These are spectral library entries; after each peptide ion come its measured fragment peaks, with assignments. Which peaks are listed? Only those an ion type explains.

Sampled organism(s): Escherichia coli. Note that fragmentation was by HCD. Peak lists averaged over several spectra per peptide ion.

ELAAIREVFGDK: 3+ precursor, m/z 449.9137
102.056/15.2 = a1+
115.087/13.6 = int AA-CO
120.081/90.0 = immonium F
129.103/51.7 = y1-H2O+
130.087/37.3 = y1-NH3+
143.082/7.1 = int AA
147.113/52.0 = y1+
215.139/46.3 = a2+
225.124/13.8 = b2-H2O+
243.134/5.5 = b2+
244.130/8.6 = y2-H2O+
262.140/18.1 = y2+
296.161/25.7 = b3-H2O+
319.162/26.0 = y3+
367.198/6.6 = b4-H2O+
425.725/19.8 = y7++
466.230/26.4 = y4+
482.267/53.0 = y8++
517.786/74.2 = y9++
544.299/4.7 = y10-H2O++
553.305/100.0 = y10++
609.847/4.9 = y11++
694.341/4.4 = y6+
765.427/6.8 = b7-H2O+
P(correct): 99%

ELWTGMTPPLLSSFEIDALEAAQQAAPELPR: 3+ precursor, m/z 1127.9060
101.072/1.5 = immonium Q
120.081/2.9 = immonium F
159.092/10.9 = immonium W
175.119/5.8 = y1+
215.139/2.4 = a2+
227.103/3.0 = int PE
255.146/4.4 = y2-NH3+
257.125/2.5 = int QQ
272.172/25.6 = y2+
288.135/1.6 = int WT
308.198/3.1 = int PPL
385.257/12.0 = y3+
391.165/2.1 = int TGMT
411.203/1.6 = b3-H2O+
421.282/6.3 = int PPLL
508.314/3.4 = int PPLLS
512.252/2.1 = b4-H2O+
530.262/3.1 = b4+
569.274/3.7 = b5-H2O+
587.285/2.1 = b5+
594.326/1.8 = y5-NH3+
595.343/1.6 = int PPLLSS
611.353/100.0 = y5+
682.390/25.1 = y6+
690.330/1.6 = a6+
700.314/2.7 = b6-H2O+
718.325/5.3 = b6+
753.427/16.2 = y7+
791.377/2.6 = a7+
801.361/9.9 = b7-H2O+
819.372/11.7 = b7+
881.487/10.6 = y8+
991.534/1.8 = y9-H2O+
992.522/2.3 = y9-NH3+
1009.545/10.4 = y9+
1080.583/12.0 = y10+
1151.620/10.9 = y11+
1239.648/3.4 = b11+
1273.667/1.9 = y24-NH3++
1280.663/8.9 = y12+
1393.747/3.3 = y13+
1464.783/2.4 = y14+
1579.811/3.4 = y15+
1692.892/1.7 = y16+
P(correct): 99%

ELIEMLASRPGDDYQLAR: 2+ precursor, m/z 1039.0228
158.092/4.1 = y1-NH3+
175.119/51.2 = y1+
215.139/18.1 = a2+
243.134/24.3 = b2+
246.156/6.7 = y2+
338.207/5.2 = b3-H2O+
356.218/6.6 = b3+
485.261/10.4 = b4+
616.301/10.7 = b5+
650.361/100.0 = y5+
765.389/67.9 = y6+
796.896/10.2 = y14++
1030.018/25.6 = parent-H2O++
1034.491/43.2 = y9+
1043.555/17.8 = b9+
1260.596/10.1 = y11-NH3+
1312.656/47.6 = b12+
1331.637/13.2 = y12-NH3+
1427.682/53.9 = b13+
1444.716/6.4 = y13-NH3+
1902.924/9.7 = b17+
P(correct): 99%

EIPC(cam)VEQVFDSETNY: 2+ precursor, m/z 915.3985
136.076/100.0 = immonium Y
182.081/27.4 = y1+
215.139/80.7 = a2+
243.134/19.0 = b2+
279.097/46.3 = y2-NH3+
296.124/55.5 = y2+
300.119/19.0 = int SET-H2O
314.098/18.4 = int DSE-H2O
318.129/11.1 = int SET
332.107/7.9 = int DSE
332.126/9.8 = int FDS-H2O
350.134/9.8 = int FDS
357.158/78.8 = int PC(cam)V
380.145/23.4 = y3-NH3+
397.171/28.9 = y3+
433.155/13.4 = int DSET
479.177/9.6 = int FDSE
486.201/97.2 = int PC(cam)VE
599.288/11.9 = b5+
614.260/89.3 = int PC(cam)VEQ
713.328/94.6 = int PC(cam)VEQV
856.385/13.0 = b7+
858.316/8.1 = y7-NH3+
937.442/9.3 = b8-H2O+
955.455/31.3 = b8+
1102.520/9.3 = b9+
P(correct): 99%